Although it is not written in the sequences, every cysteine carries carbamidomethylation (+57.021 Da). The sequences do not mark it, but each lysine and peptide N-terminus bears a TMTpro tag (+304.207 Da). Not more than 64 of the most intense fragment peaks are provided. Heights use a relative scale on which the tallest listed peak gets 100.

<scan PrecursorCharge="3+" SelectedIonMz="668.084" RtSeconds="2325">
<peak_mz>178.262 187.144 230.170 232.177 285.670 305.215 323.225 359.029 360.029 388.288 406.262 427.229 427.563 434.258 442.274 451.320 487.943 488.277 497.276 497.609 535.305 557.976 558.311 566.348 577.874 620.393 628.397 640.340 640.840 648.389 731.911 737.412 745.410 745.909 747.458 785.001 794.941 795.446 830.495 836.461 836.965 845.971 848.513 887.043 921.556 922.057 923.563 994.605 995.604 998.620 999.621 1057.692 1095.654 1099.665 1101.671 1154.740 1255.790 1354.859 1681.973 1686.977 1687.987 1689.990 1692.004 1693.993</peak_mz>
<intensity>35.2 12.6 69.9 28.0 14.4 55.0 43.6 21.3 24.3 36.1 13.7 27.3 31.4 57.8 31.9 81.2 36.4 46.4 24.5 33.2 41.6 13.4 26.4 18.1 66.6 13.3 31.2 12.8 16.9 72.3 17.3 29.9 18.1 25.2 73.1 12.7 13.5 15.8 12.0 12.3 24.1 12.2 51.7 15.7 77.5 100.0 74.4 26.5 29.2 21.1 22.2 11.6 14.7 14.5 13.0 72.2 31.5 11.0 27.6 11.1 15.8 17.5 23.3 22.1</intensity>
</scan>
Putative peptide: ETLVTPSSKK
Est. probability: 0.99
Also possible: none in contention
Cleavages seen: 7 of 9
Protein match: Nascent polypeptide-associated complex subunit alpha, muscle-specific form (Naca, P70670)
Stretches of unproven order: S7-K9
Labelled peaks: 451.320 (y1); 1057.692 (y4); 1154.740 (y5); 577.874 (y5^2); 1255.790 (y6); 628.397 (y6^2); 1354.859 (y7); 785.001 (y9^2); 434.258 (b1); 535.305 (b2); 648.389 (b3); 747.458 (b4); 848.513 (b5); 830.495 (b5-H2O); 406.262 (a1); 620.393 (a3); 305.215 (tag ion)

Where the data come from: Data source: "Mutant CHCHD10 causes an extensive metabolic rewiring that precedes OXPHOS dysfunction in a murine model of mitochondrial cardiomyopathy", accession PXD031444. The origin of the sample is Mus musculus. Peptides were generated by digestion with trypsin. Spectra were acquired by HCD fragmentation; the instrument was Orbitrap Fusion Lumos.